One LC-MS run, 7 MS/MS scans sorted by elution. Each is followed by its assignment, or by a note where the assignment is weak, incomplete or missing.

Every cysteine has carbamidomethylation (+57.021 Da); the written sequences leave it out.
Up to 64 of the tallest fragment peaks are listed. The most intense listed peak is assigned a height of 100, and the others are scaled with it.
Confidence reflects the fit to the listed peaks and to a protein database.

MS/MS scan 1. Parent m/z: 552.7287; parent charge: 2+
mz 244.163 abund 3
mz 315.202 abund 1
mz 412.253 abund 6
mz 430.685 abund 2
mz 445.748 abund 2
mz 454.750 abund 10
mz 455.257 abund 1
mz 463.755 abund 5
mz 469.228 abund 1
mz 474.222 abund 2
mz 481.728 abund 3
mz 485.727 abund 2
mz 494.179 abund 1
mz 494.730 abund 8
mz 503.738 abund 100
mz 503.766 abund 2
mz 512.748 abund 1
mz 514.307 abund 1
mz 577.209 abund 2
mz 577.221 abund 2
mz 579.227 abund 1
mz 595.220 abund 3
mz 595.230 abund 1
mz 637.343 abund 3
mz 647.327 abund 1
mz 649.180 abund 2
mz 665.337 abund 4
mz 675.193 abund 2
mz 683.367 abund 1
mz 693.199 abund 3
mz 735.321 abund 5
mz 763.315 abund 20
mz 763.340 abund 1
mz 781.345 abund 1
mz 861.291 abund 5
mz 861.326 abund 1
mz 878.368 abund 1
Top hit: S(ph)RS(ph)TTPAPK
Reliability: 55%
Other contenders: S(ph)RSTT(ph)PAPK (25%); S(ph)RST(ph)TPAPK (20%)
The fragments leave the site open.
Observed mass: 1103.443 Da
Interpreted peaks, taking the likeliest candidate:
503.738: precursor-H3PO4^2+
763.315: b7-H3PO4
412.253: y4
861.291: b7
693.199: b5
244.163: y2
595.220: b5-H3PO4
675.193: b5-H2O
430.685: b8-H3PO4^2+
469.228: y8^2+
494.179: b4-H3PO4
763.340: y7-H2O
781.345: y7
683.367: y7-H3PO4
315.202: y3

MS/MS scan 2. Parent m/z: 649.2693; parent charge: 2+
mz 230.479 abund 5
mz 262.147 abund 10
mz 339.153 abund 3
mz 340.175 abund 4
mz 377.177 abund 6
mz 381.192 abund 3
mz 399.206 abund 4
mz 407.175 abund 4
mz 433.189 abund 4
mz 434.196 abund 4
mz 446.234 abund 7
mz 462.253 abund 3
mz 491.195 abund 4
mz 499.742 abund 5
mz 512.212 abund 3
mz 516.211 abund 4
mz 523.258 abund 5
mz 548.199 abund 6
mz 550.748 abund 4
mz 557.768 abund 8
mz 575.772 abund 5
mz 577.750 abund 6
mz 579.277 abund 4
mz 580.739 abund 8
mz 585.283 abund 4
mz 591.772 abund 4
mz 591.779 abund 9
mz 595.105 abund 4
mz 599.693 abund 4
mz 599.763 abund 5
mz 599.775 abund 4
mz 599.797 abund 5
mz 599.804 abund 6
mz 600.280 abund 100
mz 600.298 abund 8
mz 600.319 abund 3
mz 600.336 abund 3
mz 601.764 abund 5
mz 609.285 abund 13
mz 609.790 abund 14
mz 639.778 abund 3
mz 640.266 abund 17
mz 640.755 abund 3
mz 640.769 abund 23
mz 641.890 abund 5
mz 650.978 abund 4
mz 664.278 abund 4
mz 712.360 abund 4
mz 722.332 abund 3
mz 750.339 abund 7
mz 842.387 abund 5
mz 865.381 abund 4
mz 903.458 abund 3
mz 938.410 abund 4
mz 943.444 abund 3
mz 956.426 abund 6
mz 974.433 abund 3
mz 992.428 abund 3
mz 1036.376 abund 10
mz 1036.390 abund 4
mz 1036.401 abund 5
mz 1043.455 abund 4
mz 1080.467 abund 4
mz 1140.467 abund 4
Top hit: HSRS(ph)PFEDSR
Reliability: 85%
Other contenders: HS(ph)RSPFEDSR (5%)
The fragments leave the site open.
Modifications: phosphorylation on S4
Calculated mass: 1296.5248 Da
Precursor mass error: -0.6 ppm
Observed mass: 1296.524 Da
Order not fixed by the main ion series: S2-S4, P5-E7, S9-R10
Interpreted peaks, taking the likeliest candidate:
600.280: precursor-H3PO4^2+
640.769: precursor-H2O^2+ M+1
640.266: precursor-H2O^2+
262.147: y2
580.739: y9^2+
750.339: y6
377.177: y3
548.199: b4
1036.390: b8
938.410: b8-H3PO4
640.755: precursor-NH3^2+

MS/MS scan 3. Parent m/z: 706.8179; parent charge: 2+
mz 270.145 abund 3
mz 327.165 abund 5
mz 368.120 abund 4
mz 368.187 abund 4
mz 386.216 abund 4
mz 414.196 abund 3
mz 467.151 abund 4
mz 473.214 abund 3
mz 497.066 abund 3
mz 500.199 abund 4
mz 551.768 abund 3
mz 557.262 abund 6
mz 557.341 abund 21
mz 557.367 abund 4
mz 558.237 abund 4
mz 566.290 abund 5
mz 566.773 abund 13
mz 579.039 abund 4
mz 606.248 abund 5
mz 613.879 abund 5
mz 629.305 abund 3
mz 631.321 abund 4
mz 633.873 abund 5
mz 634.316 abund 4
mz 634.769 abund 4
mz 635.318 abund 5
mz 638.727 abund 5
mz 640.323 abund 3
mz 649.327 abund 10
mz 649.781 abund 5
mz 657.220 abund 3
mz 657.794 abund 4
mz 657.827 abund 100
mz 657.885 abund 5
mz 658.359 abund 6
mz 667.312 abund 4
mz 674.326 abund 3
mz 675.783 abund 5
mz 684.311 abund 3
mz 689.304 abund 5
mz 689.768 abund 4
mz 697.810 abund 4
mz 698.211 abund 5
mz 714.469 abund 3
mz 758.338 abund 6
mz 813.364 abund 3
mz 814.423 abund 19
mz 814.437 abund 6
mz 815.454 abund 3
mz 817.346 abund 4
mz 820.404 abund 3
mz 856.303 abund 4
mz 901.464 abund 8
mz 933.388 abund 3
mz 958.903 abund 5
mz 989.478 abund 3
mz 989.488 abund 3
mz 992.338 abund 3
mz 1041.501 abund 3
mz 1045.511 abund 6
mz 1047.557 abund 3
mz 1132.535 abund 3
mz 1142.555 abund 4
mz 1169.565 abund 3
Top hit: MLRRSDS(ph)PENK
Reliability: 30%
Other contenders: MLRRS(ph)DSPENK (30%)
The fragments leave the site open.
Observed mass: 1411.621 Da
Interpreted peaks, taking the likeliest candidate:
657.827: precursor-H3PO4^2+
557.341: b4
758.338: y7-H3PO4
856.303: y7
697.810: precursor-H2O^2+

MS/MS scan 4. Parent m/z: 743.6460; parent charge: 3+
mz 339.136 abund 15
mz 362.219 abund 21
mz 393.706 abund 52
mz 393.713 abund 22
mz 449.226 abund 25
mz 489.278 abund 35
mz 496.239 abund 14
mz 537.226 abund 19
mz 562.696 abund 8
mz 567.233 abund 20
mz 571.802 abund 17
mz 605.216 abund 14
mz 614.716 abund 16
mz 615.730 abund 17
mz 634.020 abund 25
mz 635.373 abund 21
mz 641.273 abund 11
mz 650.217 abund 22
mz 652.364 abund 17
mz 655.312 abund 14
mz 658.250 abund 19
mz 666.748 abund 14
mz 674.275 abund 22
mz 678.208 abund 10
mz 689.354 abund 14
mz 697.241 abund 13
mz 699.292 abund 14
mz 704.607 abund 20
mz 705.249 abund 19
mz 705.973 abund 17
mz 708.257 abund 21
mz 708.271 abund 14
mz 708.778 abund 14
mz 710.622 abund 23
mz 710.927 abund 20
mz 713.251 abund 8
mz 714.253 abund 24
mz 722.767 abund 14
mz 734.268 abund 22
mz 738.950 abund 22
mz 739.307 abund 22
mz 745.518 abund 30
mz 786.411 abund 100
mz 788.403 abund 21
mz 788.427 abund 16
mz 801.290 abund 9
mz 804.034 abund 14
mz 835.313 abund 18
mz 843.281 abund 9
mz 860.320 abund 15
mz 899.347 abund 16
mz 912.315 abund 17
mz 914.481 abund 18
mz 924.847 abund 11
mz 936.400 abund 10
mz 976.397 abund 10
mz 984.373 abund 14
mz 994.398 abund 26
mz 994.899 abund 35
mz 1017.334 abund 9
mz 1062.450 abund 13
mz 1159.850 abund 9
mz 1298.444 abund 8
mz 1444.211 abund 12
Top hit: LEDDDKS(ph)EESSQPEAGAVSR
Reliability: 45%
Other contenders: LEDDDKSEES(ph)SQPEAGAVSR (35%); LEDDDKSEESS(ph)QPEAGAVSR (10%)
The fragments leave the site open.
Observed mass: 2227.916 Da
Interpreted peaks, taking the likeliest candidate:
786.411: y8
393.706: y8^2+
489.278: y5
449.226: y9-NH3^2+
835.313: b14^2+
914.481: y9
899.347: b16^2+
614.716: b10^2+
699.292: b6-NH3
689.354: y7
984.373: b18^2+
936.400: y17^2+
713.251: b12-H2O^2+
1298.444: b11-NH3
562.696: b9-NH3^2+

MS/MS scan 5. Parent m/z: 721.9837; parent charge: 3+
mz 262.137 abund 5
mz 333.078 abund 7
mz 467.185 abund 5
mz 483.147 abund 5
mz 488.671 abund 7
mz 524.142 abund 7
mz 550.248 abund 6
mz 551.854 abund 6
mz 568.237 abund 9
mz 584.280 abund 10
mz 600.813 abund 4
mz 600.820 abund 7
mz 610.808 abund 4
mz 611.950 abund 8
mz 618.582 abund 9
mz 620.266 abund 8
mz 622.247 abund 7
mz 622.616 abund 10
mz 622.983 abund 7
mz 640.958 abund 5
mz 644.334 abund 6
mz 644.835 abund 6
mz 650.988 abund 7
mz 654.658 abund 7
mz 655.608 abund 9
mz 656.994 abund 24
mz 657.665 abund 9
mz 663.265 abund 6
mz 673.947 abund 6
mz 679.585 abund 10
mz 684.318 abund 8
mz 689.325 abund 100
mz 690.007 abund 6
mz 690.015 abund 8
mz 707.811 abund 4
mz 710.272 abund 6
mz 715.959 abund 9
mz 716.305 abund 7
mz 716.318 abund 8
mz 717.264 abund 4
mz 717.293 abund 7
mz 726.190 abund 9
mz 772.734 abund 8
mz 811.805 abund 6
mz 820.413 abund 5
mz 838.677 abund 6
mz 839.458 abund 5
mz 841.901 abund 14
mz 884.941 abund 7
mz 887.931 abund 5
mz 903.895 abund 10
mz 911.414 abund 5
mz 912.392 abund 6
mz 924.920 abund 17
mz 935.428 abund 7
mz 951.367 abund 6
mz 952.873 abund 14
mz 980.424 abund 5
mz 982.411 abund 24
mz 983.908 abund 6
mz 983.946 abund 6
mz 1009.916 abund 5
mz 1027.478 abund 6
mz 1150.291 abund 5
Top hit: TVS(ph)DNSLS(ph)NSRGEGKPDLK
Reliability: 35%
Other contenders: TVS(ph)DNS(ph)LSNSRGEGKPDLK (35%); TVSDNS(ph)LS(ph)NSRGEGKPDLK (10%)
The fragments leave the site open.
Observed mass: 2162.929 Da
Interpreted peaks, taking the likeliest candidate:
689.325: precursor-H3PO4^3+
982.411: y17^2+
952.873: b17^2+
684.318: y12^2+
600.820: y11^2+
716.305: precursor-NH3^3+
483.147: b4

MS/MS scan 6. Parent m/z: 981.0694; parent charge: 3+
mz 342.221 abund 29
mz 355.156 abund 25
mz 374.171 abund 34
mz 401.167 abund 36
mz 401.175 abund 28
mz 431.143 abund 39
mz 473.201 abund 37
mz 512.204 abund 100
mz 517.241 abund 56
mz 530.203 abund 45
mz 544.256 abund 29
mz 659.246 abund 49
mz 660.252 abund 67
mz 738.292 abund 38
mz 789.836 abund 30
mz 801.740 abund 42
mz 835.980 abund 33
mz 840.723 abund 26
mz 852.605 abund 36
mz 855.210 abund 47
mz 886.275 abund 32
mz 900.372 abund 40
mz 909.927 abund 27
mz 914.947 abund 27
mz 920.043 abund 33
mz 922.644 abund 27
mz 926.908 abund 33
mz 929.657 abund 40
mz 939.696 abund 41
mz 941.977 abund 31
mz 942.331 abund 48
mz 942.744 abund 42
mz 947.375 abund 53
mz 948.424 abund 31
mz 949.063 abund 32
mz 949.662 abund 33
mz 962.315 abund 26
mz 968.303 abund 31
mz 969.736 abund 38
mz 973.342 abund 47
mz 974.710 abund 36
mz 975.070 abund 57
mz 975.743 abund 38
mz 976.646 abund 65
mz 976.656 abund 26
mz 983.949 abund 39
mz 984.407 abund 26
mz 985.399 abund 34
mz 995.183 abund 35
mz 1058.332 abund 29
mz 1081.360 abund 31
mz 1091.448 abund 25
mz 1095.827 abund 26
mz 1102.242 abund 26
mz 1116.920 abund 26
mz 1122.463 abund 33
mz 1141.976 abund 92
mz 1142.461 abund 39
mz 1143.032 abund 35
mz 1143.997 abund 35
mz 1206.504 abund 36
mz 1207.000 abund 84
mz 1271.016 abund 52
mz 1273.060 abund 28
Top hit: EGDVEEPTDDSLPT(ph)TGDAGGREPMEEK
Reliability: 25%
Other contenders: EGDVEEPTDDSLPTT(ph)GDAGGREPMEEK (20%); EGDVEEPTDDS(ph)LPTTGDAGGREPMEEK (15%)
The fragments leave the site open.
Observed mass: 2940.186 Da
Interpreted peaks, taking the likeliest candidate:
512.204: b5-H2O
1141.976: y21^2+
1207.000: y22^2+ M+1
975.070: precursor-H2O^3+
1271.016: y23^2+
659.246: b6
530.203: b5
738.292: b7-H2O
401.167: b4
1206.504: y22^2+
985.399: y18^2+
948.424: precursor-H3PO4^3+

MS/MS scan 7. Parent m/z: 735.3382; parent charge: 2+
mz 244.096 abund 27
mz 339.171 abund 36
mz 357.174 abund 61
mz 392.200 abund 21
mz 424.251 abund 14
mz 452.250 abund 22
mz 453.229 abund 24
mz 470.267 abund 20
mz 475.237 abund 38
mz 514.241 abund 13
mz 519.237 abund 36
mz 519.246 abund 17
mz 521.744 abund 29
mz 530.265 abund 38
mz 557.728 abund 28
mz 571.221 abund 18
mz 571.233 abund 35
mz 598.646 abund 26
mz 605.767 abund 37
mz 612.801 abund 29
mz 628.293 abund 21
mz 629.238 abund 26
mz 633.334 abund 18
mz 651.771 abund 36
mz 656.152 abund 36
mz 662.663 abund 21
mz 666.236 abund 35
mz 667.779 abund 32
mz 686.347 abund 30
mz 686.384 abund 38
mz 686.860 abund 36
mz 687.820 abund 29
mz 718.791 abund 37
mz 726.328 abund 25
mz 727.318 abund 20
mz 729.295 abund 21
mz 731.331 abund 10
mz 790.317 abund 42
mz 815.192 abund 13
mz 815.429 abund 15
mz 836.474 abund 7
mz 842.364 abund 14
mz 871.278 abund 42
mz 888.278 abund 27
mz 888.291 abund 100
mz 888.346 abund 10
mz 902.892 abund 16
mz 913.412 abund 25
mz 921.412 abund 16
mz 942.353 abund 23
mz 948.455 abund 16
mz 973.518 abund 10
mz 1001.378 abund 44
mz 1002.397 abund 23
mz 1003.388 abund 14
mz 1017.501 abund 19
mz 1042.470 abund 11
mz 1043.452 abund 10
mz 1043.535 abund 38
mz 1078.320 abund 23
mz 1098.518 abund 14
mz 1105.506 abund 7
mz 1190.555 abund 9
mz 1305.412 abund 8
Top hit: NDVVEALTGSAAS(ph)R
Reliability: 50%
Other contenders: NDVVEALTGS(ph)AASR (50%)
The fragments leave the site open.
Observed mass: 1468.662 Da
Interpreted peaks, taking the likeliest candidate:
530.265: y6-H3PO4
1043.535: y11-H3PO4
686.347: precursor-H3PO4^2+
726.328: precursor-H2O^2+
913.412: y9
628.293: b6
729.295: y7
571.221: y5
815.429: y9-H3PO4
842.364: y8
1042.470: y10

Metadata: The sample was sourced from Homo sapiens. Conditions of this sample: strain: HEK293T; material: cell lysate; extract: TiO2 phosphopeptide enrichment. The enzyme used for digestion was trypsin.